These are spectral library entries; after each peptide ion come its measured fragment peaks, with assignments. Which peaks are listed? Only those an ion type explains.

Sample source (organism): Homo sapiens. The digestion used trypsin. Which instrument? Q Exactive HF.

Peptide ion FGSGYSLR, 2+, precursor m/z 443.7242
120.081   999 immonium F; 136.076   271 immonium Y; 175.119   368 y1; 205.097   84 b2
375.235   74 y3; 595.321   128 y5; 682.352   149 y6; 739.369   417 y7
Confidence: 99%

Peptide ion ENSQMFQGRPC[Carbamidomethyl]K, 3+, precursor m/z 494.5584
120.081   999 immonium F; 147.113   895 y1; 216.097   128 a2; 226.082   75 b2-H2O
244.092   54 b2; 313.114   121 b3-H2O; 331.124   114 b3; 373.194   48 y6++
617.320   186 y5; 745.369   111 y6; 892.444   128 y7; 1023.488   56 y8
1134.520   82 y9-NH3
Confidence: 99%